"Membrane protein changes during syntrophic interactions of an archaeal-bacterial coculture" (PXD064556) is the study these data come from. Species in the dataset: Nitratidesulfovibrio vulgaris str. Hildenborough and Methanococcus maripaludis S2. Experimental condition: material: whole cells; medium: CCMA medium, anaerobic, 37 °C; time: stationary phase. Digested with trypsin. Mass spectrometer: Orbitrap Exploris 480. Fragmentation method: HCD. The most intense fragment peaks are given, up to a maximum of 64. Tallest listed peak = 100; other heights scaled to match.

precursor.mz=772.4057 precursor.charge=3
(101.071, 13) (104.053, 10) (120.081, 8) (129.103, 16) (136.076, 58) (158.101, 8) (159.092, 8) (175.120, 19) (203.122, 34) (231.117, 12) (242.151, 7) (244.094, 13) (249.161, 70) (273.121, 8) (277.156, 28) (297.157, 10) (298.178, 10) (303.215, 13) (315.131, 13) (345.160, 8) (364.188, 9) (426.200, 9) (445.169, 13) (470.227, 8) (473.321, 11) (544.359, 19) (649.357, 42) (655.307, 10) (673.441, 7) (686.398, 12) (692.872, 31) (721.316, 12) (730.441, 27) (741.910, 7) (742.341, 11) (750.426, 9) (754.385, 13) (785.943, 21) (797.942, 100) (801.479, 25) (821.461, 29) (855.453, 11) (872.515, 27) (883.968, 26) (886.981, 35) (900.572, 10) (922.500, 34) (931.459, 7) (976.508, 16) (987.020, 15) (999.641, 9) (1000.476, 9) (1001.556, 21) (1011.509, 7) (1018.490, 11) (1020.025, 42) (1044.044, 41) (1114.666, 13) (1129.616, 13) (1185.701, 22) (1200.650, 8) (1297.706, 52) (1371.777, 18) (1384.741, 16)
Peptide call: YLSGQGDPLSPAQEAAWAAVKR, almost certain, 99%
Formula: C103H159N29O32
Theoretical neutral mass: 2314.1706 Da
Mass error: +10.6 ppm
Share of listed intensity explained: 63%
Bond coverage: 17 of 21
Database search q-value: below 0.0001
Protein: FMN-dependent NADH:quinone oxidoreductase (azoR, Q728Q5)
Neutral mass: 2314.195 Da
Residues the ladder does not order: Y1-L2, G4-Q5, P8-L9, A19-V20
Marked peaks: 175.120 [y1] | 303.215 [y2] | 473.321 [y4] | 544.359 [y5] | 730.441 [y6] | 801.479 [y7] | 872.515 [y8] | 1001.556 [y9] | 1129.616 [y10] | 1200.650 [y11] | 1297.706 [y12] | 649.357 [y12++] | 1384.741 [y13] | 692.872 [y13++] | 797.942 [y15++] | 855.453 [y16++] | 883.968 [y17++] | 976.508 [y19++] | 1020.025 [y20++] | 277.156 [b2] | 364.188 [b3] | 721.316 [b7] | 931.459 [b9] | 1018.490 [b10] | 1011.509 [y20-NH3++] | 1000.476 [b10-H2O] | 249.161 [a2] | 242.151 [internal AAV] | 273.121 [internal SGQ] | 297.157 [internal PAQ] | 298.178 [internal PLS] | 426.200 [internal PAQE] | 101.071 [immonium Q] | 136.076 [immonium Y] | 159.092 [immonium W]
Likely interfering peptide: MVNEAMAAQWADVNIIKEKR (3+, m/z 773.07): 231.117 [b2] | 345.160 [b3] | 673.441 [y5] | 900.572 [y7] | 999.641 [y8] | 1114.666 [y9] | 1185.701 [y10] | 1371.777 [y11]